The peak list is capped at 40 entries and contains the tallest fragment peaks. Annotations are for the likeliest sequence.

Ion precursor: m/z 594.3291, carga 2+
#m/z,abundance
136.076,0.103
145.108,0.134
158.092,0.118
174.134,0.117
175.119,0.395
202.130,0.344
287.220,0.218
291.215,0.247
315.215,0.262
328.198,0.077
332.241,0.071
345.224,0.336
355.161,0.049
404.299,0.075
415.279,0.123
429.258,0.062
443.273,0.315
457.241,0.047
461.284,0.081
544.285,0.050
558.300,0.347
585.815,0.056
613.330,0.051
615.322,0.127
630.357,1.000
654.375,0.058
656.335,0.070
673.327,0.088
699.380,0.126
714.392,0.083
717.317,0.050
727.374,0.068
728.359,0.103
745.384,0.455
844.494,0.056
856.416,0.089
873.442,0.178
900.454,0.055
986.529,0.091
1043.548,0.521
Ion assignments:
y1+: 175.119
y3+: 345.224
y6+: 630.357
y7+: 745.384
y8+: 873.442
y9+: 986.529
b1+: 202.130
b2+: 315.215
b3+: 443.273
b4+: 558.300
b5+: 615.322
b6+: 714.392
b8+: 900.454
y1-NH3+: 158.092
y3-NH3+: 328.198
y4-NH3+: 457.241
y6-NH3+: 613.330
y7-H2O+: 727.374
y7-NH3+: 728.359
y8-NH3+: 856.416
a1+: 174.134
a2+: 287.220
a3+: 415.279
p-NH3++: 585.815
cleaved tag: 145.108
Proposed peptide: (itraq4)-GLQN(deam)GVEGLR [99%]
Molecular formula: C47[13C]3H86N15[15N]O17 | Mass error: +0.7 ppm | Matched intensity: 75% | Backbone bonds with an ion: 9 of 9 | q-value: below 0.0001 | Measured neutral mass: 1186.644 Da | Order not fixed by the main ion series: none

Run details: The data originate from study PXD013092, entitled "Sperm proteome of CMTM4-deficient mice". Sample species: Mus musculus. Sample details: material: sperm; itraq mix: Cmtm4 knockout and wild type. The peptides come from proteins digested with trypsin. Instrument = Q Exactive.